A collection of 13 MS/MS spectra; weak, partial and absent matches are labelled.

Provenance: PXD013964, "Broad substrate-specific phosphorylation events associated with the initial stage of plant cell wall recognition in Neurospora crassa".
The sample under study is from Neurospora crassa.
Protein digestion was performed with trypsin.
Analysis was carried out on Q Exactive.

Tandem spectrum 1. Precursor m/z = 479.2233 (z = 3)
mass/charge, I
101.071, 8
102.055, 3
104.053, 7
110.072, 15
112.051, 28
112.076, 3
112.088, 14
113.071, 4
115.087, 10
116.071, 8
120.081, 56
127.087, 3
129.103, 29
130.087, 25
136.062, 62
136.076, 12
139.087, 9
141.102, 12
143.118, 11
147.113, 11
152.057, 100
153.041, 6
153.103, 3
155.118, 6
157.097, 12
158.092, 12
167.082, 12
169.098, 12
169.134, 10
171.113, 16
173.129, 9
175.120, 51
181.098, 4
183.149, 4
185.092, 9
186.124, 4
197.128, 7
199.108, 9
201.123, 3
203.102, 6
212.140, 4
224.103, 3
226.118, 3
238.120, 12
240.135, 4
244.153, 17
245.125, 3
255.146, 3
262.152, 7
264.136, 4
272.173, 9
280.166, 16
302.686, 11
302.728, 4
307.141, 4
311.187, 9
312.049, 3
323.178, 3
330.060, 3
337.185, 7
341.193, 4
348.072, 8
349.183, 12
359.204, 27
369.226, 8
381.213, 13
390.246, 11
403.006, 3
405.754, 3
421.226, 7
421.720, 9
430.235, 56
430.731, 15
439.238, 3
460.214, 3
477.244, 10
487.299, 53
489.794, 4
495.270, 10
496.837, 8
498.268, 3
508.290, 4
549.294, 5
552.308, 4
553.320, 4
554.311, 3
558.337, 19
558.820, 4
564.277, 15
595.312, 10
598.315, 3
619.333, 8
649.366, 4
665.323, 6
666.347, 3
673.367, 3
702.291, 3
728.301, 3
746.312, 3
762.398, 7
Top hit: KGSIGT(ph)FTSQSSR (leaning, 75%); else KGS(ph)IGTFTSQSSR (doubtful, 20%)
Same sequence; the site is what is uncertain.
Protein's organism: Neurospora crassa
Assigned peaks for the first candidate: 101.071 is imm Q | 112.088 is imm R-NH3 | 120.081 is imm F | 158.092 is y1-NH3 | 169.098 is b2-NH3 | 175.120 is y1 | 186.124 is b2 | 245.125 is y2-NH3 | 255.146 is b3-H2O | 262.152 is y2 | 337.185 is b7-H3PO4++ | 349.183 is y3 | 460.214 is y4-NH3 | 477.244 is y4 | 564.277 is y5 | 665.323 is y6 | 673.367 is b7-H3PO4

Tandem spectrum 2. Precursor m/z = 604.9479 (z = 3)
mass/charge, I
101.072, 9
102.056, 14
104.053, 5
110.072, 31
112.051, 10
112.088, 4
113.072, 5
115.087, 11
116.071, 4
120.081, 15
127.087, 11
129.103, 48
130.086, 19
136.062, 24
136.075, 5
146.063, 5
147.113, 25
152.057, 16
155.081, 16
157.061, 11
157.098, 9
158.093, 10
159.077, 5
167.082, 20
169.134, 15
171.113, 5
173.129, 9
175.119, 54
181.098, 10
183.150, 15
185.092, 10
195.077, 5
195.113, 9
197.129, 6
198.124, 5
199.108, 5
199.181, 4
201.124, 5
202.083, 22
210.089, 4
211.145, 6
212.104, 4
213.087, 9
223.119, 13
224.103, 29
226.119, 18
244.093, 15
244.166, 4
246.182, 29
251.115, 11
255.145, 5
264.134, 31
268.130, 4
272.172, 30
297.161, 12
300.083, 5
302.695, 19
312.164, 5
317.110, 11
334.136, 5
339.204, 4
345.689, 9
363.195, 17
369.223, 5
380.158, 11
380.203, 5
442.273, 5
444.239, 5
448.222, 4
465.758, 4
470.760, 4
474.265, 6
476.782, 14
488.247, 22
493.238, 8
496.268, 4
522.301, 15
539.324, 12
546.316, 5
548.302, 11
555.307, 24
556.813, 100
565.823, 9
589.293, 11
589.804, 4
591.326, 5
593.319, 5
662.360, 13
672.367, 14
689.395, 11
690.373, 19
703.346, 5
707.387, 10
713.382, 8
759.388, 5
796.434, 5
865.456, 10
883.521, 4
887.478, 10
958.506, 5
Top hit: SNDQLLSPTS(ph)PPHSPR (tentative, 55%); else SNDQLLS(ph)PTSPPHSPR (tentative, 45%)
Same sequence; the site is what is uncertain.
Protein's organism: Neurospora crassa
Assigned peaks for the first candidate: 101.072 is imm Q | 110.072 is imm H | 112.088 is imm R-NH3 | 158.093 is y1-NH3 | 175.119 is y1 | 202.083 is b2 | 255.145 is y2-NH3 | 272.172 is y2 | 297.161 is y5++ | 300.083 is b3-NH3 | 317.110 is b3 | 345.689 is y6++ | 380.203 is y7-H3PO4++ | 496.268 is y4 | 593.319 is y5 | 672.367 is y6-H2O | 690.373 is y6 | 759.388 is y7-H3PO4

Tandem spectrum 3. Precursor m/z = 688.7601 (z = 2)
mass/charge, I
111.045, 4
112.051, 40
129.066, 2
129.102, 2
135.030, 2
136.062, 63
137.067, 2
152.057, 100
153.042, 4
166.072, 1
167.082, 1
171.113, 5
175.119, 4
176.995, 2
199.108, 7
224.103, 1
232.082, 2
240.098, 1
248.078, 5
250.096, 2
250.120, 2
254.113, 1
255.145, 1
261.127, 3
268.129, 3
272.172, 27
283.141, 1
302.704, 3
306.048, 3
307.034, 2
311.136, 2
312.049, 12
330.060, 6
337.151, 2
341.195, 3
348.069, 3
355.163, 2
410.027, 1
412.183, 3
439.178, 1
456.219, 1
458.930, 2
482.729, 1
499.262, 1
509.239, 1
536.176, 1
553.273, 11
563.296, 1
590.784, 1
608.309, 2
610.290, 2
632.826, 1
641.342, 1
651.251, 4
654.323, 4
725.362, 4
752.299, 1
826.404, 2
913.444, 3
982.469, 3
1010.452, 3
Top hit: TPS(ph)STATPDS(ph)PR (leaning, 75%); else T(ph)PSSTATPDS(ph)PR (doubtful, 25%)
Same sequence; the site is what is uncertain.
Protein's organism: Neurospora crassa
Assigned peaks for the first candidate: 171.113 is a2 | 175.119 is y1 | 199.108 is b2 | 255.145 is y2-NH3 | 268.129 is b3-H3PO4 | 272.172 is y2 | 341.195 is y3-H3PO4 | 355.163 is b4-H3PO4 | 456.219 is y4-H3PO4 | 536.176 is b5-H2O | 553.273 is y5-H3PO4 | 651.251 is y5 | 654.323 is y6-H3PO4 | 725.362 is y7-H3PO4 | 752.299 is y6 | 826.404 is y8-H3PO4 | 913.444 is y9-H3PO4

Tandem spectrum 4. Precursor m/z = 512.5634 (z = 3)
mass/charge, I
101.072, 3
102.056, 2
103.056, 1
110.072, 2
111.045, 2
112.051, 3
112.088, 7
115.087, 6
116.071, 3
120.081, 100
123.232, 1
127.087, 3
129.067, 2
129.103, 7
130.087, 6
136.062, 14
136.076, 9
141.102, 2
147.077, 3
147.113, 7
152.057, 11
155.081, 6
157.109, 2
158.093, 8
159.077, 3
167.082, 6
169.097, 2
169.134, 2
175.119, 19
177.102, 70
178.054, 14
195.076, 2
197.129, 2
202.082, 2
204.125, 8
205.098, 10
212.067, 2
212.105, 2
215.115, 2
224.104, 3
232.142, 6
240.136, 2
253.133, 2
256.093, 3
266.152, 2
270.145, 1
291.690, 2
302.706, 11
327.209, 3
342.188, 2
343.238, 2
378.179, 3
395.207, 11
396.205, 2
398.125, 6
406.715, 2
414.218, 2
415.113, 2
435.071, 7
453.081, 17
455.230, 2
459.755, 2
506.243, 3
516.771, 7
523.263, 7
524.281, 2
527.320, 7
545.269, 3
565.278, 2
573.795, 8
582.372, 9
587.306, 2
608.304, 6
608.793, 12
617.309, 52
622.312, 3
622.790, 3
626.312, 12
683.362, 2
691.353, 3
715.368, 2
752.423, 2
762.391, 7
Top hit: GFSNNRAS(ph)VQYGR (confident, 99%)
Modifications: phosphorylation on S8 | Chemical formula: C61H95N22O23P | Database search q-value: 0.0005 | Protein's organism: Neurospora crassa | Order not shown by the fragments: G1-F2, N4-V9
Assigned peaks: 101.072 is imm Q | 112.088 is imm R-NH3 | 120.081 is imm F | 136.076 is imm Y | 157.109 is y1-H2O | 158.093 is y1-NH3 | 175.119 is y1 | 177.102 is a2 | 202.082 is int(SN) | 205.098 is b2 | 215.115 is y2-NH3 | 232.142 is y2 | 342.188 is int(NRA) | 378.179 is y3-NH3 | 395.207 is y3 | 459.755 is y8-H3PO4++ | 506.243 is y4-NH3 | 516.771 is y9-H3PO4++ | 523.263 is y4 | 573.795 is y10-H3PO4++ | 617.309 is y11-H3PO4++ | 622.790 is y10++ | 691.353 is y6-H3PO4 | 762.391 is y7-H3PO4

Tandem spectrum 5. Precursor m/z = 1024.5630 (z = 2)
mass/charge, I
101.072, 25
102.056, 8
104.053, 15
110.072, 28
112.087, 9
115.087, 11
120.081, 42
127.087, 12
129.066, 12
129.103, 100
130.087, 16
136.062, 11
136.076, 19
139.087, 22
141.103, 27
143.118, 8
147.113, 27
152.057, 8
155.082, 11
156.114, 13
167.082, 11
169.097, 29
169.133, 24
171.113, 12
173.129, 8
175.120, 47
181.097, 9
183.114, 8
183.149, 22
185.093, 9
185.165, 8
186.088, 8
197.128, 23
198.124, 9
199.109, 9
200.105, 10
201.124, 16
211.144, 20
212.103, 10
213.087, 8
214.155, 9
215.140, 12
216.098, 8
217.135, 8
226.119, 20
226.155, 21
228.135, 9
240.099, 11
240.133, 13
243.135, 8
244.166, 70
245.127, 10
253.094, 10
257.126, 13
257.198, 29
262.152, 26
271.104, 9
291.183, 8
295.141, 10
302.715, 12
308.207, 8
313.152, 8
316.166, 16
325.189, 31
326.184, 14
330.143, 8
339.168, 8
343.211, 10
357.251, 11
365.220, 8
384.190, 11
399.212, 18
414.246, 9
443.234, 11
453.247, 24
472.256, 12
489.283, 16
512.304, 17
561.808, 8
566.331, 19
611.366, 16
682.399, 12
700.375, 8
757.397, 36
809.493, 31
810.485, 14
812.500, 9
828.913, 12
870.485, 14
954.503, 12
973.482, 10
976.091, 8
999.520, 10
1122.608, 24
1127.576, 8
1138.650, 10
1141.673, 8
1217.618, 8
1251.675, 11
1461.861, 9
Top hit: KKS(ph)YPLISEIPVQQLPK (fairly confident, 90%)
Modifications: phosphorylation on S3 | Chemical formula: C92H155N22O28P | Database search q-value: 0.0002 | Protein's organism: Neurospora crassa | Order not shown by the fragments: S3-Y4, P5-I7, S8-I10, P11-Q14
Assigned peaks: 101.072 is imm Q | 102.056 is imm E | 129.103 is y1-H2O | 130.087 is y1-NH3 | 136.076 is imm Y | 147.113 is y1 | 226.155 is y2-H2O | 244.166 is y2 | 257.198 is b2 | 357.251 is y3 | 489.283 is b4-H3PO4 | 809.493 is y7 | 812.500 is b7-H3PO4 | 1138.650 is y10 | 1141.673 is b10-H3PO4 | 1461.861 is y13

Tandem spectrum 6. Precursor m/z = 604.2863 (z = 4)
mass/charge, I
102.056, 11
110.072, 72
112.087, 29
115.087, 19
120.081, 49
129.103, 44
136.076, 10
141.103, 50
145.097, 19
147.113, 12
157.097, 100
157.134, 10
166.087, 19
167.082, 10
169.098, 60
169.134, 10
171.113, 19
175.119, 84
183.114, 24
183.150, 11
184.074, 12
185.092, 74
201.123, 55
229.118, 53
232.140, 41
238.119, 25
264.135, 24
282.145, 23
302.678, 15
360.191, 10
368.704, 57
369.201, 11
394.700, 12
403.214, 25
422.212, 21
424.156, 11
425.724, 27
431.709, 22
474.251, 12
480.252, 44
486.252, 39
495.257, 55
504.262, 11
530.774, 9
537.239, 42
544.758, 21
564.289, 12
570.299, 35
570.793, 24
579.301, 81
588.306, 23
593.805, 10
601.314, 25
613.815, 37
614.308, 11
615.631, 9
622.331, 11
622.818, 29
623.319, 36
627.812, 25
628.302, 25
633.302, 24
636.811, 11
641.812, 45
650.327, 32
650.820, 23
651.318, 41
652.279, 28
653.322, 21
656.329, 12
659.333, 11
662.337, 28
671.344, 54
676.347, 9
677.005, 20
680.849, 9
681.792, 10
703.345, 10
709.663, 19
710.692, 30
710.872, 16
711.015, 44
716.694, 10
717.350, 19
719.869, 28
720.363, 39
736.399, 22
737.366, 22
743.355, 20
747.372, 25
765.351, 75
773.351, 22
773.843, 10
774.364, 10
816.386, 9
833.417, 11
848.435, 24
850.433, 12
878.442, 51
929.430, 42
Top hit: LDLDGHNLPPSPAPSS(ph)PHNGRR (fairly confident, 85%)
Modifications: phosphorylation on S16 | Chemical formula: C99H157N34O35P | Protein's organism: Neurospora crassa | Order not shown by the fragments: L1-D2, L3-D4, G5-H6, P9-S16, P17-R21
Assigned peaks: 110.072 is imm H | 112.087 is imm R-NH3 | 175.119 is y1 | 201.123 is a2 | 229.118 is b2 | 264.135 is int(PPS-H2O) | 282.145 is int(PPS) | 360.191 is y6-NH3++ | 368.704 is y6++ | 403.214 is y7-H3PO4++ | 495.257 is y9-H3PO4++ | 530.774 is y10-H3PO4++ | 579.301 is y11-H3PO4++ | 622.818 is y12-H3PO4++ | 623.319 is a6 | 633.302 is b6-H2O | 651.318 is b6 | 653.322 is y18+++ | 671.344 is y13-H3PO4++ | 719.869 is y14-H3PO4++ | 736.399 is y6 | 737.366 is a7 | 747.372 is b15-H2O++ | 765.351 is b7 | 816.386 is y15-H2O++ | 833.417 is y16-H3PO4++ | 878.442 is b8

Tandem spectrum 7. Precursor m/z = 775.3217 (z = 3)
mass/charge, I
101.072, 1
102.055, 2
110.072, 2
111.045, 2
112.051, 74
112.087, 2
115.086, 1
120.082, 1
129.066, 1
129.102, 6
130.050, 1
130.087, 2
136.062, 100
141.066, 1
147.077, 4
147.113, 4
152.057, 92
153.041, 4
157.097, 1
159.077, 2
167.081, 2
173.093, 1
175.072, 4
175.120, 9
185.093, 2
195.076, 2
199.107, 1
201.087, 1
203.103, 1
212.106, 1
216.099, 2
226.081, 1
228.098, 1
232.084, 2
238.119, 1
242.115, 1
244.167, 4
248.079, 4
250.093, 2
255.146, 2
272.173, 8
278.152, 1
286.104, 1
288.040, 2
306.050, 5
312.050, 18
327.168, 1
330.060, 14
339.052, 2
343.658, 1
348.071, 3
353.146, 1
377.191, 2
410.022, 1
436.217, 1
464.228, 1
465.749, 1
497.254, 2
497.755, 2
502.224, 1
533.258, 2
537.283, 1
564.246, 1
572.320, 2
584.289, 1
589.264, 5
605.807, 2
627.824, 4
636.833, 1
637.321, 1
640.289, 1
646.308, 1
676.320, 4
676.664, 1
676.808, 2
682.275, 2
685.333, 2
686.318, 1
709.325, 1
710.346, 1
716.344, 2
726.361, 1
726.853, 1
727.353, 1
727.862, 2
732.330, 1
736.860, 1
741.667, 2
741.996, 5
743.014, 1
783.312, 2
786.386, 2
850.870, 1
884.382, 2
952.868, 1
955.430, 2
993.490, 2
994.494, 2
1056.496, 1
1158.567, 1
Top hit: SSEERPPTATTNATTMS(ph)AS(ph)PK (tentative, 45%); else SSEERPPTATTNATT(ph)MSAS(ph)PK (doubtful, 20%); else SSEERPPTATTNAT(ph)TMSAS(ph)PK (doubtful, 5%); else SSEERPPTATTNATT(ph)MS(ph)ASPK (doubtful, 5%)
Same sequence; the site is what is uncertain.
Assigned peaks for the first candidate: 102.055 is imm E | 112.087 is imm R-NH3 | 129.102 is y1-H2O | 130.087 is y1-NH3 | 147.077 is a2 | 147.113 is y1 | 157.097 is y3-H3PO4++ | 175.072 is b2 | 244.167 is y2 | 286.104 is b3-H2O | 343.658 is b6++ | 589.264 is b5 | 682.275 is y6-H3PO4 | 686.318 is b6 | 783.312 is y7-H3PO4 | 955.430 is b9 | 1056.496 is b10

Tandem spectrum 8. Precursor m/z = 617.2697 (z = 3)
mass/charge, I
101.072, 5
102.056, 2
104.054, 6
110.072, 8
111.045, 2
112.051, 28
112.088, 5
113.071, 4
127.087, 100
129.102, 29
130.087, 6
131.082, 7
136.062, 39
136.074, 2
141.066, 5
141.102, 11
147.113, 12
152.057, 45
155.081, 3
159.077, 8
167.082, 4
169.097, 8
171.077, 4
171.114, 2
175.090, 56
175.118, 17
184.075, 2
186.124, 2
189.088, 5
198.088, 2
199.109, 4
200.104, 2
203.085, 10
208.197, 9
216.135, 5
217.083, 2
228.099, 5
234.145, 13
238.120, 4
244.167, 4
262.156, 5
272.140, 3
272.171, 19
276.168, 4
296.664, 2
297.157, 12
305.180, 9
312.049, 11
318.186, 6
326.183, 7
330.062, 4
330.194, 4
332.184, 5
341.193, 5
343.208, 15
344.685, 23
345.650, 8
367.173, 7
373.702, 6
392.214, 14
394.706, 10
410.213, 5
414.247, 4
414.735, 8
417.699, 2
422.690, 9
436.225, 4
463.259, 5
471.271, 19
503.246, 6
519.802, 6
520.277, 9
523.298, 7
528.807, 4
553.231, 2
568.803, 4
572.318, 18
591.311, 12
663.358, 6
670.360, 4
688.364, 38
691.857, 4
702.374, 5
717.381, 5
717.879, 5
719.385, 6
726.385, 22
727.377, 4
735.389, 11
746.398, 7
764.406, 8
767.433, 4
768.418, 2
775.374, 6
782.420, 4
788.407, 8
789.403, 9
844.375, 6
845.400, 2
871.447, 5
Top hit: AMPSRS(ph)LS(ph)ATPAQSASK (doubtful, 35%); else AMPS(ph)RSLS(ph)ATPAQSASK (doubtful, 30%); else AMPSRSLS(ph)AT(ph)PAQSASK (doubtful, 15%); else AMPS(ph)RS(ph)LSATPAQSASK (doubtful, 10%)
Same sequence; the site is what is uncertain.
Protein's organism: Neurospora crassa
Assigned peaks for the first candidate: 101.072 is imm Q | 104.054 is imm M | 112.088 is imm R-NH3 | 129.102 is y1-H2O | 130.087 is y1-NH3 | 147.113 is y1 | 175.090 is a2 | 203.085 is b2 | 216.135 is y2-H2O | 234.145 is y2 | 272.140 is b5++ | 297.157 is int(PAQ) | 305.180 is y3 | 341.193 is int(PSR) | 344.685 is y7++ | 392.214 is y4 | 503.246 is y5-NH3 | 520.277 is y5 | 591.311 is y6 | 688.364 is y7 | 775.374 is y15-H3PO4++ | 789.403 is y8

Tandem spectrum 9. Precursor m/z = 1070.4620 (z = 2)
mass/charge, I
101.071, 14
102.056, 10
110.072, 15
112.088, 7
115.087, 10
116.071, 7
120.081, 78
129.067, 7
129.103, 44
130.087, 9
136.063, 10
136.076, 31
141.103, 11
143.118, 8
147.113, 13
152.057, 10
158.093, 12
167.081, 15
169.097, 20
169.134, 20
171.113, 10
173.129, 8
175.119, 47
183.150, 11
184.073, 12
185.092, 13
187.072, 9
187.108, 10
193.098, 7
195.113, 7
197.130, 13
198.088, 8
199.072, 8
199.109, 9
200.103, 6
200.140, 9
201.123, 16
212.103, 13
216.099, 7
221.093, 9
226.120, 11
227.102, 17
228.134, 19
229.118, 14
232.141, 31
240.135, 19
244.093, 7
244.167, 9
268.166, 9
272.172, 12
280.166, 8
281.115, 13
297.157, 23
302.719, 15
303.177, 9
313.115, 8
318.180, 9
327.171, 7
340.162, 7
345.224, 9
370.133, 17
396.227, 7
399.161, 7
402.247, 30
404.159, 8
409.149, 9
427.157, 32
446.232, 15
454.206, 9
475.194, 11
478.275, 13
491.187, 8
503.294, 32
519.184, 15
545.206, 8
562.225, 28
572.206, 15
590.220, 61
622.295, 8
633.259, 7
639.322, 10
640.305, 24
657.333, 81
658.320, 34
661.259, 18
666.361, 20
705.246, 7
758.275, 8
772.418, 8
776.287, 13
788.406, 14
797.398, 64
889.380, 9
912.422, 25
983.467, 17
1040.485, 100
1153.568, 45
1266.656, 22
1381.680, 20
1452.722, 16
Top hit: ADS(ph)GGGYADLLGADMYTGLGR (fairly confident, 90%)
Modifications: phosphorylation on S3 | Chemical formula: C87H135N24O35PS | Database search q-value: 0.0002 | Protein's organism: Neurospora crassa | Order not shown by the fragments: A1-D2, S3-Y7
Assigned peaks: 112.088 is imm R-NH3 | 136.076 is imm Y | 158.093 is y1-NH3 | 175.119 is y1 | 187.072 is b2 | 228.134 is int(GLG) | 232.141 is y2 | 244.093 is int(GAD) | 313.115 is b4-H3PO4 | 345.224 is y3 | 370.133 is b5-H3PO4 | 402.247 is y4 | 427.157 is b6-H3PO4 | 503.294 is y5 | 590.220 is b7-H3PO4 | 661.259 is b8-H3PO4 | 666.361 is y6 | 776.287 is b9-H3PO4 | 797.398 is y7 | 889.380 is b10-H3PO4 | 912.422 is y8 | 983.467 is y9 | 1040.485 is y10 | 1153.568 is y11 | 1266.656 is y12 | 1381.680 is y13 | 1452.722 is y14

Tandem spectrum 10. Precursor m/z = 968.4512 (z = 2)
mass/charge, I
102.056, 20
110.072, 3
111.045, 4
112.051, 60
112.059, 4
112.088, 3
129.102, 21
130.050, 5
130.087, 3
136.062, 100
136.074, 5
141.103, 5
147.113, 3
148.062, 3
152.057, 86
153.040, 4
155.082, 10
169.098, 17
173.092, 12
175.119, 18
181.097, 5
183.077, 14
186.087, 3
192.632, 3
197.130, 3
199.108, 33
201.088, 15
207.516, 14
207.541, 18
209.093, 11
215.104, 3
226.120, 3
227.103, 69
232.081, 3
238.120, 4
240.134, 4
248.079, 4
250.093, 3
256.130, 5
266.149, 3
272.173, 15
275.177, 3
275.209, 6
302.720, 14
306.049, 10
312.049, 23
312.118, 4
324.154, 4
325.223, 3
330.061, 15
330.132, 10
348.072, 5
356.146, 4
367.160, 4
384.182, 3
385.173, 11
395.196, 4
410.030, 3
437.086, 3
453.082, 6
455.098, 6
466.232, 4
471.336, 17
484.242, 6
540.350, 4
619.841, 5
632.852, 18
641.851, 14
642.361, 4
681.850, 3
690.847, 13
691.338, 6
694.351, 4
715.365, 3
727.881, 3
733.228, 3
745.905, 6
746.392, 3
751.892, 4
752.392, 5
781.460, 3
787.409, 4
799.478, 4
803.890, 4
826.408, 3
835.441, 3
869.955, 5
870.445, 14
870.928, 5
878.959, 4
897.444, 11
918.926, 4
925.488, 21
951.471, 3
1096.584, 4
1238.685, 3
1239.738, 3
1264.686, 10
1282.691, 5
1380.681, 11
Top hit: EAEPEPASEVASTS(ph)PVKK (fairly confident, 85%); else EAEPEPASEVAS(ph)TSPVKK (doubtful, 10%); else EAEPEPASEVAST(ph)SPVKK (doubtful, 5%)
Same sequence; the site is what is uncertain.
Modifications: phosphorylation on S14 | Chemical formula: C79H131N20O34P | Protein's organism: Neurospora crassa | Order not shown by the fragments: E1-A2, P4-E5, P6-V10, S12-S14, P15-V16
Assigned peaks for the first candidate: 102.056 is a1 | 129.102 is y1-H2O | 130.087 is y1-NH3 | 147.113 is y1 | 173.092 is a2 | 183.077 is b2-H2O | 201.088 is b2 | 275.209 is y2 | 312.118 is b3-H2O | 330.132 is b3 | 471.336 is y4 | 540.350 is y5-H3PO4 | 641.851 is y13-H3PO4++ | 681.850 is y13-H2O++ | 690.847 is y13++ | 799.478 is y8-H3PO4 | 803.890 is y15++ | 826.408 is y7 | 897.444 is y8 | 1282.691 is y13-H3PO4 | 1380.681 is y13

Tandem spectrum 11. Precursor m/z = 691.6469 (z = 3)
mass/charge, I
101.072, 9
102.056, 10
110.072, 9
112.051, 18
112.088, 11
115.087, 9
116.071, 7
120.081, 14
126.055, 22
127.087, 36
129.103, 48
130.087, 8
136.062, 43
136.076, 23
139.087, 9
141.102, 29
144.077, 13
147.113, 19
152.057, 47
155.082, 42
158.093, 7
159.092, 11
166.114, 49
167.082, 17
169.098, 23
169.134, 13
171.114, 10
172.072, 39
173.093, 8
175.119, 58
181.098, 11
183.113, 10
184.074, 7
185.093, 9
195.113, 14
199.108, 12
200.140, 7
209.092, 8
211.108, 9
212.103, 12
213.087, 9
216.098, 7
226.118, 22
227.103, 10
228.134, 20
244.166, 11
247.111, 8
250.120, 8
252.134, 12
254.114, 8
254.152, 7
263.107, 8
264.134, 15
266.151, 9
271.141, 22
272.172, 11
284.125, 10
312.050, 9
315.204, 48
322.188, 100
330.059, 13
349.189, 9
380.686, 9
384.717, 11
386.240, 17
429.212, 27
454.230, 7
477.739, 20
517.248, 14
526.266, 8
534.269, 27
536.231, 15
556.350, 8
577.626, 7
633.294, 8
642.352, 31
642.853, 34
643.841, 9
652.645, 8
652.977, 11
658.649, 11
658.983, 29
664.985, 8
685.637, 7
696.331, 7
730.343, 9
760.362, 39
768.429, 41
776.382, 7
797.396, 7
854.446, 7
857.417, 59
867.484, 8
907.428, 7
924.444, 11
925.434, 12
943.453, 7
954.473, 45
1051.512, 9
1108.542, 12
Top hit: LNSSAES(ph)PVGPPPPEPDFR (leaning, 70%); else LNS(ph)SAESPVGPPPPEPDFR (doubtful, 15%); else LNSS(ph)AESPVGPPPPEPDFR (doubtful, 15%)
Same sequence; the site is what is uncertain.
Protein's organism: Neurospora crassa
Assigned peaks for the first candidate: 102.056 is imm E | 112.088 is imm R-NH3 | 120.081 is imm F | 158.093 is y1-NH3 | 175.119 is y1 | 200.140 is a2 | 211.108 is b2-NH3 | 228.134 is b2 | 252.134 is int(GPP) | 254.152 is int(PVG) | 322.188 is y2 | 349.189 is int(GPPP) | 380.686 is y6++ | 429.212 is y7++ | 477.739 is y8++ | 517.248 is y4-NH3 | 526.266 is y9++ | 534.269 is y4 | 760.362 is y6 | 857.417 is y7 | 924.444 is b10-H3PO4 | 954.473 is y8 | 1051.512 is y9 | 1108.542 is y10

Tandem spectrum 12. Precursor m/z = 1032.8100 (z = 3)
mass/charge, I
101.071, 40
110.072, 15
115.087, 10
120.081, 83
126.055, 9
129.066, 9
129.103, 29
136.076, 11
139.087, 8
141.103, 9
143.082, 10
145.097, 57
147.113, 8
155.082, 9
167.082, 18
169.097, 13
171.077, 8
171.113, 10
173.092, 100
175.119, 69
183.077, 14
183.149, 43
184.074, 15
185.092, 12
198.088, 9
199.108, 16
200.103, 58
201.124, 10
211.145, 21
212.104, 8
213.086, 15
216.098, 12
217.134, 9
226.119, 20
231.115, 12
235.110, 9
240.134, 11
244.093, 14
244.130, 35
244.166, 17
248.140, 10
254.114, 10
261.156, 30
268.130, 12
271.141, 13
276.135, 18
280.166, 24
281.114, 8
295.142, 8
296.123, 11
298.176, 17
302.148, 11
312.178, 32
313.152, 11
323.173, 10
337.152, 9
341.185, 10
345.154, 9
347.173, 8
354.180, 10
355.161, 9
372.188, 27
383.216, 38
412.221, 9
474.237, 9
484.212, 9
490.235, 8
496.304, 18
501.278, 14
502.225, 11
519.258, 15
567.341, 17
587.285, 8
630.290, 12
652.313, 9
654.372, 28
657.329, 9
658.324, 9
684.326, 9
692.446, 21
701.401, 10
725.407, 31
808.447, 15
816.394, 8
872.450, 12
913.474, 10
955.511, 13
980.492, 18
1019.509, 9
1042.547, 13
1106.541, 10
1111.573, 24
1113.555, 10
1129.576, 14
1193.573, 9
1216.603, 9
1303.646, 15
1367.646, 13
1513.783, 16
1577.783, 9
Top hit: TAAQFSVSPSTFQS(ph)PISSSSFM(ox)ASALAHR (tentative, 55%); else TAAQFSVS(ph)PSTFQSPISSSSFM(ox)ASALAHR (doubtful, 30%)
Same sequence; the site is what is uncertain.
Protein's organism: Neurospora crassa
Assigned peaks for the first candidate: 101.071 is imm Q | 110.072 is imm H | 115.087 is int(AA-CO) | 120.081 is imm F | 143.082 is int(AA) | 145.097 is a2 | 155.082 is b2-H2O | 167.082 is int(SP-H2O) | 173.092 is b2 | 175.119 is y1 | 183.149 is int(PI-CO) | 185.092 is int(SP) | 200.103 is int(AQ) | 201.124 is int(IS) | 211.145 is int(PI) | 226.119 is b3-H2O | 235.110 is int(FS) | 244.130 is b3 | 248.140 is int(QF-CO) | 271.141 is int(AAQ) | 276.135 is int(QF) | 280.166 is int(PIS-H2O) | 298.176 is int(PIS) | 312.178 is y2 | 347.173 is int(AQF) | 354.180 is b4-H2O | 355.161 is b4-NH3 | 372.188 is b4 | 383.216 is y3 | 496.304 is y4 | 502.225 is b5-NH3 | 519.258 is b5 | 567.341 is y5 | 654.372 is y6 | 684.326 is y13++ | 725.407 is y7 | 808.447 is y8-CH4SO | 872.450 is y8 | 955.511 is y9-CH4SO | 1019.509 is y9 | 1042.547 is y10-CH4SO | 1106.541 is y10 | 1129.576 is y11-CH4SO | 1193.573 is y11 | 1216.603 is y12-CH4SO | 1303.646 is y13-CH4SO | 1367.646 is y13 | 1513.783 is y15-CH4SO | 1577.783 is y15

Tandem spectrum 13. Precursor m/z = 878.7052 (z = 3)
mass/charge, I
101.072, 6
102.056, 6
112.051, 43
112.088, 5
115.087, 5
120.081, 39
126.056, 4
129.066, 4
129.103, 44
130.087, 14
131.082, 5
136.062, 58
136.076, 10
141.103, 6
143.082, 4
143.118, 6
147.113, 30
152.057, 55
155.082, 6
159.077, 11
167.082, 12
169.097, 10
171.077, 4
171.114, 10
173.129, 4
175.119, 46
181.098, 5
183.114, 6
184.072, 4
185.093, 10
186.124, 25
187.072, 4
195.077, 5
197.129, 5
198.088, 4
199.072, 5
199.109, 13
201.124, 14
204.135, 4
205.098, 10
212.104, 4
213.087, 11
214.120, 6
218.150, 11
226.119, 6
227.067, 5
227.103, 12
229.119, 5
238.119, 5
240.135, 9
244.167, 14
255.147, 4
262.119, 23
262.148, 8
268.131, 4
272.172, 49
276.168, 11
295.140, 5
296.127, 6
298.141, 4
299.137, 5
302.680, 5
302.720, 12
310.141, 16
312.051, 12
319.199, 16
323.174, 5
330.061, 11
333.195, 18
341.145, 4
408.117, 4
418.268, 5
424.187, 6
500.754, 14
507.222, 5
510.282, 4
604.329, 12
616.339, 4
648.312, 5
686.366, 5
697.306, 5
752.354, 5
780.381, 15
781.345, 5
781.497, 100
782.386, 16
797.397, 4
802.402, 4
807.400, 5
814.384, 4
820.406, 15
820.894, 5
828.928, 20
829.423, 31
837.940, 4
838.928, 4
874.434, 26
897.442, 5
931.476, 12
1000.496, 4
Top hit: FGGVGSAGGLNPET(ph)PDS(ph)PTEADVTAK (fairly confident, 85%)
Modifications: phosphorylation on T14 and phosphorylation on S17 | Chemical formula: C105H166N28O47P2 | Protein's organism: Neurospora crassa | Order not shown by the fragments: F1-G2, V4-S17, P18-E20, A21-D22
Assigned peaks: 102.056 is imm E | 120.081 is imm F | 129.103 is y1-H2O | 130.087 is y1-NH3 | 147.113 is y1 | 201.124 is y2-NH3 | 205.098 is b2 | 218.150 is y2 | 262.119 is b3 | 319.199 is y3 | 418.268 is y4 | 500.754 is y10-H3PO4++ | 604.329 is y6 | 697.306 is y13-H3PO4++ | 931.476 is y9 | 1000.496 is y10-H3PO4